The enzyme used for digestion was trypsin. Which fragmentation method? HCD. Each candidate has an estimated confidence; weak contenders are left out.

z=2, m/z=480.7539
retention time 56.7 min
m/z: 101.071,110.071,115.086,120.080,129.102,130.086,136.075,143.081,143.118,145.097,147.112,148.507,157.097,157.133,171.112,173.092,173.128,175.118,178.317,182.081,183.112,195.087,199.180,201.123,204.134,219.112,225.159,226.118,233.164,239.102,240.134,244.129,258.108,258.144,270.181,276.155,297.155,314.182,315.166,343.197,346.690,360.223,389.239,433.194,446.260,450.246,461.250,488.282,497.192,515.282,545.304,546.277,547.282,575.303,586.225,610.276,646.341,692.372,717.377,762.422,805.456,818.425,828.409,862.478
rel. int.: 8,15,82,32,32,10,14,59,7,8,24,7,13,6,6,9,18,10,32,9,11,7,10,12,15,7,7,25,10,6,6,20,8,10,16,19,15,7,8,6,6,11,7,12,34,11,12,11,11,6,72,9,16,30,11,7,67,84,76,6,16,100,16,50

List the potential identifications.
- [Carbamyl]-VTAAEGLEK [highly likely]

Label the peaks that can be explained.
147.112 (y1+); 276.155 (y2+); 389.239 (y3+); 446.260 (y4+); 575.303 (y5+); 646.341 (y6+); 717.377 (y7+); 818.425 (y8+); 143.081 (b1+); 244.129 (b2+); 315.166 (b3+); 129.102 (y1-H2O+); 130.086 (y1-NH3+); 258.144 (y2-H2O+); 226.118 (b2-H2O+); 297.155 (b3-H2O+); 115.086 (a1+); 143.118 (int GL-CO); 145.097 (int TA-CO); 171.112 (int GL); 173.092 (int TA); 258.108 (int AEG)

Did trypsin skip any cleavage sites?
None were missed.

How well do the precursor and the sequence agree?
The expected m/z is 480.7535, making the error +0.9 ppm.

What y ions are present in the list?
y1, y2, y3, y4, y5, y6, y7 and y8.

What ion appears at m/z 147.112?
mz=147.112; ion=y1+; description=the last residue (K), charge 1+